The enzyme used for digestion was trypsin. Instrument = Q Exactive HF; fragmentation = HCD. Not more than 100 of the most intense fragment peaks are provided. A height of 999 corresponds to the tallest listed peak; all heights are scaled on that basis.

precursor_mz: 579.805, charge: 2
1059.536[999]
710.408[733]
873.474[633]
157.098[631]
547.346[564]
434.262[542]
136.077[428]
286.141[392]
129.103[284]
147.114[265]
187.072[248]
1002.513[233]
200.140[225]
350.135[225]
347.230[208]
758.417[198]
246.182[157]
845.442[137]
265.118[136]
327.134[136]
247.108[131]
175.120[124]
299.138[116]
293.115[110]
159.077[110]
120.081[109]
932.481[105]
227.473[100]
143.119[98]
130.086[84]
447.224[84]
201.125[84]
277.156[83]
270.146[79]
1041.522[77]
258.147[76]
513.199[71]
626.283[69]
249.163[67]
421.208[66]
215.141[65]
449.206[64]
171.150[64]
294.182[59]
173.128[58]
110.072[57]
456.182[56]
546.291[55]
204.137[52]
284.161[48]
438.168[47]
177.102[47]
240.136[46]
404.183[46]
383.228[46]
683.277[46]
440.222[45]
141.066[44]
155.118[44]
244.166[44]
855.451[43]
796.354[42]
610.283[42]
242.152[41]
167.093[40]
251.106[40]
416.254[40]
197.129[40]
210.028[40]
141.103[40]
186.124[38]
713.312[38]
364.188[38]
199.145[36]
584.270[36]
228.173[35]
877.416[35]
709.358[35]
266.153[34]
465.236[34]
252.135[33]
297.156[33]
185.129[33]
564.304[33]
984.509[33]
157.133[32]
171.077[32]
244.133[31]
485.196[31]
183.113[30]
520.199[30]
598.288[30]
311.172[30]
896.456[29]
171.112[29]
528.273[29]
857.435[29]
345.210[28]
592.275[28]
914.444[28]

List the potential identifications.
VGEYYLSTVK, 99%

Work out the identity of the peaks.
m/z 1059.536: y9
m/z 710.408: y6
m/z 873.474: y7
m/z 157.098: b2
m/z 547.346: y5
m/z 434.262: y4
m/z 136.077: imm(Y)
m/z 286.141: b3
m/z 129.103: a2
m/z 147.114: y1
m/z 187.072: internal GE
m/z 1002.513: y8
m/z 350.135: internal GEY
m/z 347.230: y3
m/z 246.182: y2
m/z 265.118: internal EY-CO
m/z 327.134: internal YY
m/z 299.138: internal YY-CO
m/z 293.115: internal EY
m/z 159.077: internal GE-CO
m/z 130.086: y1-NH3
m/z 201.125: internal LS
m/z 277.156: internal YL
m/z 1041.522: y9-H2O
m/z 258.147: a3
m/z 513.199: internal GEYY
m/z 249.163: internal YL-CO
m/z 421.208: a4
m/z 449.206: b4
m/z 173.128: internal LS-CO
m/z 440.222: internal YYL
m/z 416.254: y4-H2O
m/z 364.188: internal YLS
m/z 228.173: y2-H2O
m/z 465.236: internal YLST
m/z 984.509: y8-H2O
m/z 183.113: internal LS-H2O

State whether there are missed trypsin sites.
It has none.

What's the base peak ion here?
The peak at m/z 1059.536 comes from y9, that is, the last 9 residues (GEYYLSTVK), charge 1+.

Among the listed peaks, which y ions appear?
y1, y2, y3, y4, y5, y6, y7, y8 and y9.